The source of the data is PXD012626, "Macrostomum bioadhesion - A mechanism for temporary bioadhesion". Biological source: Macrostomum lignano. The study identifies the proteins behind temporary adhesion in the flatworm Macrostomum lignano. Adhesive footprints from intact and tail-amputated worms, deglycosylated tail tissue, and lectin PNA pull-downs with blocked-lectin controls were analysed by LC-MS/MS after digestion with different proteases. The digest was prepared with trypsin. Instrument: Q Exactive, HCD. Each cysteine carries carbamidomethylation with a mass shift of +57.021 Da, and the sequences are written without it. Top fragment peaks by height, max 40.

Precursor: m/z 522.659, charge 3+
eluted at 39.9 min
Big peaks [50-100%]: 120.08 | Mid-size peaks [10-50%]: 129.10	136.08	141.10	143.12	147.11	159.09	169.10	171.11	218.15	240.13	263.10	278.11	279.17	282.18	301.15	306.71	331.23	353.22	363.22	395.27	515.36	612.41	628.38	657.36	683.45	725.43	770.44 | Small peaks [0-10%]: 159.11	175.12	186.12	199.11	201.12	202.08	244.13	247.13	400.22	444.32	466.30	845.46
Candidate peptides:
- VSNVKEIIAPALLAK | secure
PTMs: none
Elemental formula: C72H128N18O20
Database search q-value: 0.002
Cleavage: one end was not made by the enzyme
Stretches of unproven order: V1-N3, K5-E6
Annotated peaks: y1-H2O+ 129.10, y1+ 147.11, a2+ 159.11, b2-H2O+ 169.10, y2-NH3+ 201.12, y2+ 218.15, internal APA 240.13, internal IAP 282.18, b3+ 301.15, y6++ 306.71, y3+ 331.23, internal IAPA 353.22, internal IIAP 395.27, b4+ 400.22, y4+ 444.32, internal PALLA 466.30, y5+ 515.36, y6+ 612.41, b6+ 657.36, y7+ 683.45, y14-NH3++ 725.43, b7+ 770.44